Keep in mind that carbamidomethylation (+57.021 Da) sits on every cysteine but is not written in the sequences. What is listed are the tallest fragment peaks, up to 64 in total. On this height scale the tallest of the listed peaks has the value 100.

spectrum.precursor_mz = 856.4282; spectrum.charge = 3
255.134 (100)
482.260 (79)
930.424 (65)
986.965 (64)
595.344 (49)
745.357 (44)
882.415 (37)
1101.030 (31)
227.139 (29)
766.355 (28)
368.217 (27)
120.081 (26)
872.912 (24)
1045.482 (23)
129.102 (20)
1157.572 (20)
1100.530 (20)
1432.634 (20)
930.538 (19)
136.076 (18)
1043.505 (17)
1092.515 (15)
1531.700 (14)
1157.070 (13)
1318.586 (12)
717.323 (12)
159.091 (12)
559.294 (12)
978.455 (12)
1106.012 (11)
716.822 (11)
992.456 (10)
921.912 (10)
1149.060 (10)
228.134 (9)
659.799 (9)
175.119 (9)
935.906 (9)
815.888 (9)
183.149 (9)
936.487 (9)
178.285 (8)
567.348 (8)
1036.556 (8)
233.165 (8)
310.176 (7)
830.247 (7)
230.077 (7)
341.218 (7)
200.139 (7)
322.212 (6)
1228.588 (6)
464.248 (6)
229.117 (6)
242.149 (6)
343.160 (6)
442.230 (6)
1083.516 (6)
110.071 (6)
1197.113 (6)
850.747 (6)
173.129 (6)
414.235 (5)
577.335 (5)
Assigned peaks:
175.119,y1
559.294,y5
745.357,y7
882.415,y8
1045.482,y9
1318.586,y11
659.799,y11++
1432.634,y12
716.822,y12++
1531.700,y13
766.355,y13++
815.888,y14++
872.912,y15++
930.424,y16++
986.965,y17++
1043.505,y18++
1100.530,y19++
1157.070,y20++
255.134,b2
368.217,b3
482.260,b4
595.344,b5
1036.556,b9
921.912,y16-NH3++
978.455,y17-NH3++
464.248,b4-H2O
577.335,b5-H2O
227.139,a2
567.348,a5
850.747,p-NH3+++
200.139,IN-CO internal
228.134,IN internal
229.117,DI internal
230.077,DN internal
341.218,INL internal
343.160,DIN internal
442.230,LDNV internal
110.071,H immonium
136.076,Y immonium
717.323,y12++ isotope
1101.030,y19++ isotope
1157.572,y20++ isotope
Candidate: [Delta:H(2)C(2)]-LDINLLDNVVNCLYHGEGAQQR (0.85); else another sequence or form (0.15)
Precursor mass error: +1.1 ppm
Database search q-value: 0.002

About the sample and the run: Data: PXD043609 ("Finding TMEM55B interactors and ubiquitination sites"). Source species: Homo sapiens. Sample details: strain: U2OS; material: cells; genotype: overexpression of TMEM55B-GFP; extract: GFP immunoprecipitation, gel bands. Proteins were digested with trypsin. Fragment spectra were generated by HCD and measured on Orbitrap Fusion Lumos.